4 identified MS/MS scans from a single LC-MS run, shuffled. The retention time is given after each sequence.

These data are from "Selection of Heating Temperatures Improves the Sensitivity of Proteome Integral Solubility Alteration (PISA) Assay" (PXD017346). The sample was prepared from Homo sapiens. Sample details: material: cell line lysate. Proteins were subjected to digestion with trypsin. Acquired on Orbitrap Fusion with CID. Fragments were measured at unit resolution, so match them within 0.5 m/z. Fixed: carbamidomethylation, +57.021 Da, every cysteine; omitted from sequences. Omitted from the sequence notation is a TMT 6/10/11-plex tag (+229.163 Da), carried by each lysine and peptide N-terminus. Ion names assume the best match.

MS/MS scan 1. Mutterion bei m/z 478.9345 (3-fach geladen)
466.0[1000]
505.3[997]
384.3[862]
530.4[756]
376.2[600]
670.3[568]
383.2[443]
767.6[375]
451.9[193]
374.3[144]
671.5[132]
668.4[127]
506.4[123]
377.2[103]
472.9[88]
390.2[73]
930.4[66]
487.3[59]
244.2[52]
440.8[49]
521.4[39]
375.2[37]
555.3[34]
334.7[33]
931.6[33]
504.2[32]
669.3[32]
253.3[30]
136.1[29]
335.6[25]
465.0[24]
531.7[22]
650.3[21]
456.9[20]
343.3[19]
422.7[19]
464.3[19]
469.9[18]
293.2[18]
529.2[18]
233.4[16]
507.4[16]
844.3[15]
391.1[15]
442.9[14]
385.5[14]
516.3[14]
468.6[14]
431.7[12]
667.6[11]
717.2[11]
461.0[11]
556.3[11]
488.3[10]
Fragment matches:
- 376.2: y1 +K
- 505.3: y2 +E
- 253.3: y2(2+)
- 668.4: y3 +Y
- 334.7: y3(2+)
- 383.2: y4(2+) +P
- 440.8: y5(2+) +D
- 555.3: b3 +LPD
- 670.3: b4 +D
- 384.3: b5(2+) +P
- 930.4: b6 +Y
- 466.0: b6(2+)
- 530.4: b7(2+) +E
- 487.3: y2-H2O
- 650.3: y3-H2O
- 374.3: y4-H2O(2+)
- 521.4: b7-H2O(2+)
- 472.9: prec-H2O(3+)
- 136.1: immonium Y
- 377.2: y1 iso1
- 488.3: y2-H2O iso1
- 506.4: y2 iso1
- 556.3: b3 iso1
- 669.3: y3 iso1
- 671.5: b4 iso1
- 931.6: b6 iso1
Match: LPDDPYEK - confident
Recorded at 14.9 min

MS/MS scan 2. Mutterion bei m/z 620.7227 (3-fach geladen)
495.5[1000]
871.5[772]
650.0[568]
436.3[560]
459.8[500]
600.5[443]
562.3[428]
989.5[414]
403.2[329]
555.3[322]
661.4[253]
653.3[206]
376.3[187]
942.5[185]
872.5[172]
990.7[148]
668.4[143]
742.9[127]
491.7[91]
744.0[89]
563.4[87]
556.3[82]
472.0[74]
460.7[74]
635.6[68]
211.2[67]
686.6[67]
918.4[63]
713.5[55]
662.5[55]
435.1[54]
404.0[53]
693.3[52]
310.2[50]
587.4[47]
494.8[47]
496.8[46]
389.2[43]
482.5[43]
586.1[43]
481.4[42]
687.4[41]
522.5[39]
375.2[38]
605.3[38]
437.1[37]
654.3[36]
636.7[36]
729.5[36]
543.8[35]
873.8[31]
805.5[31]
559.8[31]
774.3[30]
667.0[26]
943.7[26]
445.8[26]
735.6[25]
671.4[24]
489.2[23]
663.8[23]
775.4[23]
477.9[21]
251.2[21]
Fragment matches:
- 376.3: y1 +K
- 562.3: y2 +W
- 661.4: y3 +V
- 871.5: y5 +PL
- 942.5: y6 +A
- 653.3: y9(2+) +LHL
- 555.3: b3 +PLD
- 668.4: b4 +L
- 805.5: b5 +H
- 403.2: b5(2+)
- 459.8: b6(2+) +L
- 989.5: b7 +A
- 495.5: b7(2+)
- 543.8: b8(2+) +P
- 600.5: b9(2+) +L
- 650.0: b10(2+) +V
- 742.9: b11(2+) +W
- 436.3: y5(2+) or y9(3+)
- 556.3: b3 iso1
- 563.4: y2 iso1
- 662.5: y3 iso1
- 872.5: y5 iso1
- 943.7: y6 iso1
- 990.7: b7 iso1
Match: PLDLHLAPLVWK - confident
Recorded at 56.9 min

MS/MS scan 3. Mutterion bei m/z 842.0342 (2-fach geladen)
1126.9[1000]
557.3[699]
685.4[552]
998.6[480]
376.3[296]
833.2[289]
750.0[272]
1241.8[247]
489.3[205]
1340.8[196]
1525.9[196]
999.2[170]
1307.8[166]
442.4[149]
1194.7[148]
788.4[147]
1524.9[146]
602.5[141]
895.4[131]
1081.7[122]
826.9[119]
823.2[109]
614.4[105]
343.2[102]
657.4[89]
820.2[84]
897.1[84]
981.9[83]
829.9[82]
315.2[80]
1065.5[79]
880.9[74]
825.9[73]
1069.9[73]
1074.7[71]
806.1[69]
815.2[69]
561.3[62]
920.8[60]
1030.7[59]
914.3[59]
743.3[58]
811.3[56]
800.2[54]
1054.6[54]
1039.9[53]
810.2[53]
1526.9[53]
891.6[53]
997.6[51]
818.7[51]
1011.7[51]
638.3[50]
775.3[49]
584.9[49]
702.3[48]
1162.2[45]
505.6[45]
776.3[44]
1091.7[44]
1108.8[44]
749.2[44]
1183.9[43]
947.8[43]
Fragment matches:
- 376.3: y1 +K
- 489.3: y2 +L
- 602.5: y3 +L
- 788.4: y4 +W
- 998.6: y6 +PL
- 1126.9: y8 +GA
- 1241.8: y9 +D
- 1340.8: y10 +V
- 343.2: b1 +L
- 442.4: b2 +V
- 557.3: b3 +D
- 614.4: b4 +G
- 685.4: b5 +A
- 895.4: b7 +PL
- 1081.7: b8 +W
- 1194.7: b9 +L
- 1307.8: b10 +L
- 315.2: a1
- 657.4: a5
- 833.2: prec-H2O(2+)
Match: LVDGAPLWLLK - confident
Recorded at 63.5 min

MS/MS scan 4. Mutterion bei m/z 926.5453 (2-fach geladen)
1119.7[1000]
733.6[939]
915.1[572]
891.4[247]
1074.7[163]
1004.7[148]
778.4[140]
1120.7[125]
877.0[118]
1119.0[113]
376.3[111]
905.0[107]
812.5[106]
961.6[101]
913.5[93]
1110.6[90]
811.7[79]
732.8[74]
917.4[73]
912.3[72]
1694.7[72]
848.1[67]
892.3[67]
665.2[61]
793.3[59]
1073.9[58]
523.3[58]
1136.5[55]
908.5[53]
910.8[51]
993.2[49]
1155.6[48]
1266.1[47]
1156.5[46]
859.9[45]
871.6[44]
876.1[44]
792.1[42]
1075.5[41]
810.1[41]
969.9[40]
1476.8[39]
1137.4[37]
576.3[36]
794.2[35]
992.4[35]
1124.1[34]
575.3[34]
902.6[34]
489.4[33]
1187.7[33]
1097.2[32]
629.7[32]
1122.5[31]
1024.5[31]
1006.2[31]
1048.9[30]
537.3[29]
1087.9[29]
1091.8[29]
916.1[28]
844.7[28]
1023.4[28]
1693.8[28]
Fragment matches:
- 376.3: y1 +K
- 523.3: y2 +F
- 733.6: y4 +PI
- 961.6: y6 +LD
- 1074.7: y7 +I
- 1187.7: y8 +L
- 537.3: b2 +FC
- 665.2: b3 +Q
- 778.4: b4 +L
- 891.4: b5 +I
- 1004.7: b6 +L
- 1119.7: b7 +D
- 1476.8: b10 +PIF
- 892.3: b5 iso1
- 1075.5: y7 iso1
- 1120.7: b7 iso1
Match: FCQLILDPIFK - confident
Recorded at 65.3 min